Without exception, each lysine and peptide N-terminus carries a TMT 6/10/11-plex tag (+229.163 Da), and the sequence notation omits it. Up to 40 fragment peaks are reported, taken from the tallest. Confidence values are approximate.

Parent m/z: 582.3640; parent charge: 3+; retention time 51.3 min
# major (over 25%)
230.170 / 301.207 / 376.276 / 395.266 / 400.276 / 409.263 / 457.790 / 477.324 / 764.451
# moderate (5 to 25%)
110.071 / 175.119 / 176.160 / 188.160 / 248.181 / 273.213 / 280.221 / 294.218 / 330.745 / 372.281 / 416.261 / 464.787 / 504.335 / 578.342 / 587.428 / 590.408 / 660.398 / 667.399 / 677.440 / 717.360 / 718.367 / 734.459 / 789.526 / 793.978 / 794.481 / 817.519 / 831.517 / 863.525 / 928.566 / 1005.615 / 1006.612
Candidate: KTEPPGSITK
Conf.: 0.99
Runners-up: n/a
Modified residues: only the fixed ones
Theoretical neutral mass: 1744.0703 Da
Mass error: -0.1 ppm
Intensity explained: 51%
Bonds covered: 8 of 9
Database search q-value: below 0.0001
Species: Homo sapiens
Precursor neutral mass: 1744.070 Da
Stretches of unproven order: T2-E3
Ion assignments: 230.170 is whole tag, 409.263 is b3^2+, 376.276 is y1, 477.324 is y2, 457.790 is b4^2+, 831.517 is y6, 928.566 is y7, 817.519 is b3, 734.459 is y5, 464.787 is y7^2+, 587.428 is b1, 789.526 is a3, 677.440 is y4, 578.342 is b7^2+, 590.408 is y3, 416.261 is y6^2+, 294.218 is b1^2+

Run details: The sample was taken from Homo sapiens. The sample: strain: HUDEP2; material: cells; mixed conditions: wild type and HBB knockout. The protein sample was treated with trypsin for digestion. The instrument in this experiment was LTQ Orbitrap; ions were fragmented by HCD.